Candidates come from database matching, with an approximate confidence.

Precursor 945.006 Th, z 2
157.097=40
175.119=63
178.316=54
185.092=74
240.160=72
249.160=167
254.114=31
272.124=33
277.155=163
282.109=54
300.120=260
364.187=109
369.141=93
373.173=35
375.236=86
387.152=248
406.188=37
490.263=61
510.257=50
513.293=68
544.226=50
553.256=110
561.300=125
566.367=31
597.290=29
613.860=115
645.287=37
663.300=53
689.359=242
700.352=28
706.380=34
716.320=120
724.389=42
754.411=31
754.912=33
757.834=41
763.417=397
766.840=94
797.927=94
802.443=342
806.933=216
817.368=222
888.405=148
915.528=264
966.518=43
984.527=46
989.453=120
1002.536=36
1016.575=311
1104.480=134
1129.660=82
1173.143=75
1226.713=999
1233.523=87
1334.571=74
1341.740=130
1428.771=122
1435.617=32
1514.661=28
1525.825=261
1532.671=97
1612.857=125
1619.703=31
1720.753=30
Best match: LYSPSDPLTLLQADTVR
Est. probability: 99%
PTMs: none | Formula: C84H137N21O28 | Calculated mass: 1887.9942 Da | Bonds covered: 14 of 16 | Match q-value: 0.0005 | Protein's organism: Homo sapiens
Annotated peaks: 157.10 int(SP-CO), 175.12 y1, 185.09 int(SP), 249.16 a2, 254.11 int(SPS-H2O), 272.12 int(SPS), 277.16 b2, 282.11 int(PSD-H2O), 300.12 int(PSD), 364.19 b3, 375.24 y3, 387.15 int(SPSD), 490.26 y4, 510.26 int(PSDPL), 561.30 y5, 613.86 y11 2+, 645.29 b6-H2O, 663.30 b6, 689.36 y6, 706.38 y13-NH3 2+, 754.41 y14-H2O 2+, 754.91 y14-H2O 2+ M+1, 763.42 y14 2+, 797.93 y15-H2O 2+, 802.44 y7, 806.93 y15 2+, 915.53 y8, 1016.58 y9, 1129.66 y10, 1226.71 y11, 1341.74 y12, 1428.77 y13, 1525.83 y14, 1612.86 y15

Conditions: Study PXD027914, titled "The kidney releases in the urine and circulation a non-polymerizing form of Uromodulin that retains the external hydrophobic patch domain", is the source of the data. The material is from Homo sapiens. The digesting enzyme was trypsin. Fragmentation type: HCD.